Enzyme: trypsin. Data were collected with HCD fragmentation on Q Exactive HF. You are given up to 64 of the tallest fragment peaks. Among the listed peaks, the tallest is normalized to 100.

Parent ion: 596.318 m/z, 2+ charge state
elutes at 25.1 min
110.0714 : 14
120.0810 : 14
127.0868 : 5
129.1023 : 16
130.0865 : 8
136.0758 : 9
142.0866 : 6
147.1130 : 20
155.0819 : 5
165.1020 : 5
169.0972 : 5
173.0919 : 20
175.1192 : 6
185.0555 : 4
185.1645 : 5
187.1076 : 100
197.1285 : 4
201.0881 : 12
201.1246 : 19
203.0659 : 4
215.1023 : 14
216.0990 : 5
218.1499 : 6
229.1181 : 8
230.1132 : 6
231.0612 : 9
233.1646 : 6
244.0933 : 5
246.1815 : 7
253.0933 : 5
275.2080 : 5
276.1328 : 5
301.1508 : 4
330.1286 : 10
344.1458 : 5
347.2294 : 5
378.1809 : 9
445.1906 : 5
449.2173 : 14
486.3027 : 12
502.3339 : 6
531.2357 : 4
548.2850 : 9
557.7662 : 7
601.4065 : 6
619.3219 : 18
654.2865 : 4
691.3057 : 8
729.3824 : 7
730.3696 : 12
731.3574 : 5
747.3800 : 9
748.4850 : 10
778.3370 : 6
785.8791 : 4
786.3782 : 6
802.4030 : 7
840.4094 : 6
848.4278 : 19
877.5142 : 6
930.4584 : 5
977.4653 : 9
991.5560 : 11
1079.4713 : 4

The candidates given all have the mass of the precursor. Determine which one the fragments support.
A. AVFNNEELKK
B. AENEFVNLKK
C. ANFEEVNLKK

B, namely AENEFVNLKK. b and y ions matched: 2 for A, 8 for B and 4 for C.

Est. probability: 0.99
Peak assignments: 120.0810 is imm. F; 129.1023 is y1-H2O; 130.0865 is y1-NH3; 147.1130 is y1; 173.0919 is a2; 201.0881 is b2; 275.2080 is y2; 502.3339 is y4; 601.4065 is y5; 748.4850 is y6; 877.5142 is y7; 991.5560 is y8